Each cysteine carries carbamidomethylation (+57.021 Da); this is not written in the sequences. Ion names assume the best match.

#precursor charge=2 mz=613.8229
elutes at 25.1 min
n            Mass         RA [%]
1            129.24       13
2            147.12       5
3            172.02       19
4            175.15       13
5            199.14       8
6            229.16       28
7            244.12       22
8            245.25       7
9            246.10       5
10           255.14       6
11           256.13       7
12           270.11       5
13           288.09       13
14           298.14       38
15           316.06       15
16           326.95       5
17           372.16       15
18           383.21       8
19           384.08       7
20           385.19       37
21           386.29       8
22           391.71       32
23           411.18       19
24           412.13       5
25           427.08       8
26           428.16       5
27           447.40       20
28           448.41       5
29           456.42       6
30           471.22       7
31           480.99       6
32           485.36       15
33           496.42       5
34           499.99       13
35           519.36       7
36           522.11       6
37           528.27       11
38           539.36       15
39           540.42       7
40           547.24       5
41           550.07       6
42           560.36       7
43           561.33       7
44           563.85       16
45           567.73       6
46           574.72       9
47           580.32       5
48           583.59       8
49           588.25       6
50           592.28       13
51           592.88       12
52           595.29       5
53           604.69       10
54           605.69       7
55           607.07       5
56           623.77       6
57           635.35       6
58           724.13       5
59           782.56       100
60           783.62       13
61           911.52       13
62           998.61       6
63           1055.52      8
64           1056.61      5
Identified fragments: [(147.12, "y1"), (244.12, "y2"), (372.16, "y3"), (485.36, "y4"), (782.56, "y7"), (391.71, "y7++"), (911.52, "y8"), (456.42, "y8++"), (998.61, "y9"), (499.99, "y9++"), (1055.52, "y10"), (528.27, "y10++"), (563.85, "y11++"), (172.02, "b2"), (229.16, "b3"), (316.06, "b4"), (447.40, "y8-H2O++"), (298.14, "b4-H2O"), (427.08, "b5-H2O"), (595.29, "b7-H2O"), (288.09, "a4"), (604.69, "precursor-H2O++"), (783.62, "y7 iso1"), (1056.61, "y10 iso1")]
Top candidate: [+43.0058]-GAGSEPAEIKPK, fairly confident
Molecular formula: C52H87N15O19
Monoisotopic mass: 1225.6303 Da
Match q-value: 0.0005
Precursor neutral mass: 1225.631 Da
Order not shown by the fragments: P6-E8

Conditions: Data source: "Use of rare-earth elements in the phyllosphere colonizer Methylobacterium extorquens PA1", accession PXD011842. The sample material stems from Methylorubrum extorquens PA1. Recorded for this sample: strain: PA1; material: bacterial cells. Digestion protease: trypsin. MS2 spectra: HCD, acquired on Orbitrap Fusion. The fragment scans are low resolution (about ±0.5 m/z).